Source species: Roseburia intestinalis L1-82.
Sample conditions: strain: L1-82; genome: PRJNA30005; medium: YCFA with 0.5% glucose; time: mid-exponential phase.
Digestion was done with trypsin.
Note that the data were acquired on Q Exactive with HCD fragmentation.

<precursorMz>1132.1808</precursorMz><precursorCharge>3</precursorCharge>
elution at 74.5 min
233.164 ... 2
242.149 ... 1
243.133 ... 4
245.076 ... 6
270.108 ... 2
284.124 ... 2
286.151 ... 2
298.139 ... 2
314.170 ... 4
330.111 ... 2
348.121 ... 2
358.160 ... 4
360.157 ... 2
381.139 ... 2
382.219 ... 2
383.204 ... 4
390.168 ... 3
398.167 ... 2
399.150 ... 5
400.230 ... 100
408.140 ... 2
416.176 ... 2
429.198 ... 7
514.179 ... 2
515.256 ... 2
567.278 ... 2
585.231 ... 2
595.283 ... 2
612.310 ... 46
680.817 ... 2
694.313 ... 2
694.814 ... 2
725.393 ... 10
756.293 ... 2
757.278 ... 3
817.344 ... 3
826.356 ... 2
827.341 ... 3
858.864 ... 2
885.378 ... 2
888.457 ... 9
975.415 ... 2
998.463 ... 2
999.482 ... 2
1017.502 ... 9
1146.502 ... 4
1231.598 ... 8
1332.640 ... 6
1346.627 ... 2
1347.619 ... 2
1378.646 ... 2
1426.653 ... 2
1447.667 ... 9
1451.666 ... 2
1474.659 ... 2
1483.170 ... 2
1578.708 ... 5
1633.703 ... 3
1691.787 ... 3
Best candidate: ALEDPN[Deamidated]GEWGDKIMELM[Oxidation]DTVDEYIPDPQR as its M+1 isotope [weak]; or ALEDPNGEWGDKIM[Oxidation]ELMDTVDEYIPDPQR as its M+2 isotope [very weak]
Organism: Roseburia intestinalis
Fragment ions (top candidate):
233.164 ... 2 [unassigned]
242.149 ... 1 [unassigned]
243.133 ... 4 [internal LE]
245.076 ... 6 [internal ED]
270.108 ... 2 [internal PN[Deamidated]G]
284.124 ... 2 [unassigned]
286.151 ... 2 [y2-NH3]
298.139 ... 2 [unassigned]
314.170 ... 4 [b3]
330.111 ... 2 [unassigned]
348.121 ... 2 [unassigned]
358.160 ... 4 [internal LED]
360.157 ... 2 [unassigned]
381.139 ... 2 [unassigned]
382.219 ... 2 [y3-H2O]
383.204 ... 4 [y3-NH3]
390.168 ... 3 [internal ELM[Oxidation]]
398.167 ... 2 [unassigned]
399.150 ... 5 [internal PN[Deamidated]GE]
400.230 ... 100 [y3]
408.140 ... 2 [internal DEY]
416.176 ... 2 [unassigned]
429.198 ... 7 [b4]
514.179 ... 2 [unassigned]
515.256 ... 2 [y4]
567.278 ... 2 [unassigned]
585.231 ... 2 [internal PN[Deamidated]GEW]
595.283 ... 2 [y5-NH3]
612.310 ... 46 [y5]
680.817 ... 2 [unassigned]
694.313 ... 2 [unassigned]
694.814 ... 2 [unassigned]
725.393 ... 10 [y6]
756.293 ... 2 [unassigned]
757.278 ... 3 [unassigned]
817.344 ... 3 [unassigned]
826.356 ... 2 [unassigned]
827.341 ... 3 [b8]
858.864 ... 2 [unassigned]
885.378 ... 2 [unassigned]
888.457 ... 9 [y7]
975.415 ... 2 [unassigned]
998.463 ... 2 [unassigned]
999.482 ... 2 [y8-H2O]
1017.502 ... 9 [y8]
1146.502 ... 4 [unassigned]
1231.598 ... 8 [y10]
1332.640 ... 6 [y11]
1346.627 ... 2 [unassigned]
1347.619 ... 2 [unassigned]
1378.646 ... 2 [unassigned]
1426.653 ... 2 [b13]
1447.667 ... 9 [y12]
1451.666 ... 2 [unassigned]
1474.659 ... 2 [y25-NH3^2+]
1483.170 ... 2 [y25^2+]
1578.708 ... 5 [unassigned]
1633.703 ... 3 [unassigned]
1691.787 ... 3 [unassigned]